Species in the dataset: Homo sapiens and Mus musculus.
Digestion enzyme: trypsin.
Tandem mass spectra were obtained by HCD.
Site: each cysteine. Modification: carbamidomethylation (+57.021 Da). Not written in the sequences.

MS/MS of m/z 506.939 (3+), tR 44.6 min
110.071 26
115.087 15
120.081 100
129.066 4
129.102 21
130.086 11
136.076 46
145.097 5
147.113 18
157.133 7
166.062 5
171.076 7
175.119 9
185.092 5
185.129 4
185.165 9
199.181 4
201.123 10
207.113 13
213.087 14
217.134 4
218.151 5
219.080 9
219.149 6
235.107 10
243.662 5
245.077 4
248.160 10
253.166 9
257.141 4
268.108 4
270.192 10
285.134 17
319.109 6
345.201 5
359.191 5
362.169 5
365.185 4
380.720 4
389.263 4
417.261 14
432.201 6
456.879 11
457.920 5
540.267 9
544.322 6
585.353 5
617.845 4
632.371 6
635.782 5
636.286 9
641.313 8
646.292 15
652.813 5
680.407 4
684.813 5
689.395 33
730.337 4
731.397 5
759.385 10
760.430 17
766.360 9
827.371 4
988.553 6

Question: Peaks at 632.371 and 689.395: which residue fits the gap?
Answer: A gap of 57.024 fits glycine (G), residue mass 57.021.

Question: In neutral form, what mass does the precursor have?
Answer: 1517.795 Da; that is (m/z − 1.00728) times 3.

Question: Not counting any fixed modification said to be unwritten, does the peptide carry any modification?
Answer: No, none to report.

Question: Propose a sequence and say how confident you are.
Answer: FHFVDLAGSERLK
Assignment confidence: near certain

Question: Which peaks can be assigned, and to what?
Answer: immonium H 110.071, immonium F 120.081, internal AG 129.066, y1-H2O 129.102, y1-NH3 130.086, y1 147.113, internal LA-CO 157.133, internal LA 185.129, a2 257.141, internal RL 270.192, b2 285.134, y6++ 345.201, internal FVD 362.169, y7++ 380.720, b3 432.201, y12+++ 457.920, y11++ 617.845, y5 632.371, b5 646.292, y6 689.395, b6 759.385, y7 760.430, y9 988.553